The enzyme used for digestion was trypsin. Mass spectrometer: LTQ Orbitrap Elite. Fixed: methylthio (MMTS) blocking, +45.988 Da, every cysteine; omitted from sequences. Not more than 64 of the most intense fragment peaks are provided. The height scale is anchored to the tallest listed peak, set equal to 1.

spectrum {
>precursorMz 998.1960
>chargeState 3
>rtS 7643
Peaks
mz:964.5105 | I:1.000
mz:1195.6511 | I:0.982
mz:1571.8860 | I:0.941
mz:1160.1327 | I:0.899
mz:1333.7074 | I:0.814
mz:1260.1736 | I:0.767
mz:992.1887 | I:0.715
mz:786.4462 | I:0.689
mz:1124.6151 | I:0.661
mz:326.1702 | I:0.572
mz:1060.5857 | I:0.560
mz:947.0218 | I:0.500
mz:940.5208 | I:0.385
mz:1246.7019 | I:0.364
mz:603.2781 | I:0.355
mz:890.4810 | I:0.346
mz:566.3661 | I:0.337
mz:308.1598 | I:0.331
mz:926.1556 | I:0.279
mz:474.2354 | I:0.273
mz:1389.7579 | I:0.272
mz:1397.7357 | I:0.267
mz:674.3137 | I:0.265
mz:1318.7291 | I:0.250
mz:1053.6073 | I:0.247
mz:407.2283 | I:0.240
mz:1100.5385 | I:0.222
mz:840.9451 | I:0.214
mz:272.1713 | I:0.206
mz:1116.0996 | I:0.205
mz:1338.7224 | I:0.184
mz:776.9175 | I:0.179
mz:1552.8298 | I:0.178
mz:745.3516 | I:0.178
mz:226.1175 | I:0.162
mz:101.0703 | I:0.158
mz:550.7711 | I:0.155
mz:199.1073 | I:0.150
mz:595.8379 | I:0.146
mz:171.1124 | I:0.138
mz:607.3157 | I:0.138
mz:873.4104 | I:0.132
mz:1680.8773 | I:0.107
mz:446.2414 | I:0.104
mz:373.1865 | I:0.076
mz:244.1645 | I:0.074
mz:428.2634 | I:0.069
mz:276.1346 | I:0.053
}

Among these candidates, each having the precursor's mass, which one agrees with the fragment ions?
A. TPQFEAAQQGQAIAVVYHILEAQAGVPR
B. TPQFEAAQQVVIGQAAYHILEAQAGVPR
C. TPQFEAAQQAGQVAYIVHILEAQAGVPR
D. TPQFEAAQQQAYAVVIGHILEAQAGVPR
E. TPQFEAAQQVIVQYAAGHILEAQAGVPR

Selected: E, TPQFEAAQQVIVQYAAGHILEAQAGVPR. For the b and y ions, the match counts are 18 for A, 22 for B, 18 for C, 18 for D and 27 for E.

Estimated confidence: confident, 98%
Fragment assignments:
- 964.5105: y27^3
- 1195.6511: y23^2
- 1160.1327: y22^2
- 1333.7074: y25^2
- 1260.1736: y24^2
- 992.1887: precursor-H2O^3
- 1124.6151: y21^2
- 1060.5857: y20^2
- 947.0218: y18^2
- 940.5208: y9
- 603.2781: b5
- 890.4810: y17^2
- 474.2354: b4
- 1389.7579: y14
- 1397.7357: y26^2
- 674.3137: b6
- 1318.7291: y13
- 1053.6073: y10
- 1100.5385: b10
- 840.9451: y16^2
- 272.1713: y2
- 1116.0996: y21-NH3^2
- 776.9175: y15^2
- 1552.8298: y15
- 745.3516: b7
- 226.1175: PQ internal
- 101.0703: imm Q
- 199.1073: b2
- 595.8379: y11^2
- 171.1124: a2
- 873.4104: b8
- 1680.8773: y16
- 446.2414: a4
- 373.1865: PQF internal
- 428.2634: y4
- 276.1346: QF internal